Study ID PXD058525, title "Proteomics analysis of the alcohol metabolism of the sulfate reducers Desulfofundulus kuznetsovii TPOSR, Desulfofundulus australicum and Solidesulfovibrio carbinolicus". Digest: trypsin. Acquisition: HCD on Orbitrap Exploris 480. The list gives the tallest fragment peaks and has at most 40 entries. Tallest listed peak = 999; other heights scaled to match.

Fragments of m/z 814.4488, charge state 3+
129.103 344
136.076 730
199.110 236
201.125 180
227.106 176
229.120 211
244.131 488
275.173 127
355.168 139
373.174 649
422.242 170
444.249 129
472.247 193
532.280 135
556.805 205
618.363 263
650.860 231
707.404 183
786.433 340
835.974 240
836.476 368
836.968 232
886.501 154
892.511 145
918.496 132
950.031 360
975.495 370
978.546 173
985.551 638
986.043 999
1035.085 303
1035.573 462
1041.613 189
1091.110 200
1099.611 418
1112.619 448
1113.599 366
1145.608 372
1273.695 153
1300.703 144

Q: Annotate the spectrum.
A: 275.173 (y2 +QK); 422.242 (y3 +F); 618.363 (y5 +PV); 975.495 (y9); 1145.608 (y11 +GI); 1273.695 (y12 +K); 786.433 (y15²⁺ +GQL); 835.974 (y16²⁺ +V); 892.511 (y17²⁺ +I); 950.031 (y18²⁺ +D); 985.551 (y19²⁺ +A); 1035.085 (y20²⁺ +V); 1099.611 (y21²⁺ +E); 244.131 (b3 +SGV); 373.174 (b4 +E); 472.247 (b5 +V); 129.103 (y1-H2O); 1091.110 (y21-NH3²⁺); 355.168 (b4-H2O); 444.249 (a5); 201.125 (internal VE-CO); 229.120 (internal VE); 836.476 (y16²⁺ iso1)

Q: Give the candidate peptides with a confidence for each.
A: SGVEVADIVGQLKGIGGENPVFQK, 99%

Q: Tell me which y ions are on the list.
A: y2, y3, y5, y9, y11, y12, y15, y16, y17, y18, y19, y20 and y21.

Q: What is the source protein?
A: Ribonucleoside-diphosphate reductase (C3Y92_19175, A0A4P6HQG1, Solidesulfovibrio carbinolicus), residues 1011 to 1034.